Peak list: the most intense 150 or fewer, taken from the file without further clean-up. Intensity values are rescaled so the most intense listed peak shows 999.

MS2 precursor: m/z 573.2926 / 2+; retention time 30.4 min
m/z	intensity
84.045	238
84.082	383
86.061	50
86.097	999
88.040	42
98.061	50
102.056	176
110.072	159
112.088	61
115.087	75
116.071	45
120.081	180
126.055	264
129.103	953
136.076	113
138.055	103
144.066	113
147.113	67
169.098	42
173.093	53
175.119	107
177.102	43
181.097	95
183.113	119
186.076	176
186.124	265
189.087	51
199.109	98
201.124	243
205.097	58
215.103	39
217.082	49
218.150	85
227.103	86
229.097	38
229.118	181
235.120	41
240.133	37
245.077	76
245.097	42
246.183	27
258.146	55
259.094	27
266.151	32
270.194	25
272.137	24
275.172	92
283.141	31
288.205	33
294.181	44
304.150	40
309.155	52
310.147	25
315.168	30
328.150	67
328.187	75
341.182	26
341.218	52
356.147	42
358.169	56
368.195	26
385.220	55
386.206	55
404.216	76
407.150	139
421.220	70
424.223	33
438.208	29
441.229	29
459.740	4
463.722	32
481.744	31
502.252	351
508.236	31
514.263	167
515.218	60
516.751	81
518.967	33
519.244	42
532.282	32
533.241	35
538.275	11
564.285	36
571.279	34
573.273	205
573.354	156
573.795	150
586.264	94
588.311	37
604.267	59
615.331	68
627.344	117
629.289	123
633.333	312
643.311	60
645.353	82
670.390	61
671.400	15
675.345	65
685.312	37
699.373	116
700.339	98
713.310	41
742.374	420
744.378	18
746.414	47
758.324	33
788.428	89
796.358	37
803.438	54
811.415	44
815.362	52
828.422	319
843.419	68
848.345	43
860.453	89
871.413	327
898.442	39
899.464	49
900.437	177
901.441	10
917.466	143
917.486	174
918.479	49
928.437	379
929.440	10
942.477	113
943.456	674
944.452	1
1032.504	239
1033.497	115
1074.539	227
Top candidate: LDELRDEGKA
Estimated confidence: high
Modified residues: none
Theoretical neutral mass: 1144.5724 Da
Precursor mass error: -1.5 ppm
Matched intensity: 36%
Cleavages seen: 8 of 9
Source protein: Albumin (ALB, P02768)
Protein positions: 206-215
Order not shown by the fragments: K9-A10
Ion assignments: 84.045 -> imm(E-H2O) | 84.082 -> imm(K-NH3) | 86.097 -> imm(L/I) | 88.040 -> imm(D) | 102.056 -> imm(E) | 112.088 -> imm(R-NH3) | 201.124 -> a2 | 218.150 -> y2 | 229.118 -> b2 | 258.146 -> y3-NH3 | 275.172 -> y3 | 315.168 -> EGK internal | 385.220 -> LRD internal | 386.206 -> y4-H2O | 404.216 -> y4 | 508.236 -> y9-NH3++ | 514.263 -> DELR internal | 516.751 -> y9++ | 519.244 -> y5 | 564.285 -> parent-H2O++ | 627.344 -> b5 | 675.345 -> y6 | 742.374 -> b6 | 788.428 -> y7 | 843.419 -> a7 | 871.413 -> b7 | 899.464 -> y8-H2O | 900.437 -> y8-NH3 | 901.441 -> y8-NH3 13C | 917.466 -> y8 | 928.437 -> b8 | 929.440 -> b8 13C | 1032.504 -> y9

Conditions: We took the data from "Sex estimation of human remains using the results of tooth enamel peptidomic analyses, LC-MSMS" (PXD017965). The sample was taken from Homo sapiens. Sample details: material: tooth enamel (archaeological remains). Take into account that no protease digestion was applied to these peptides. The instrument in this experiment was Q Exactive.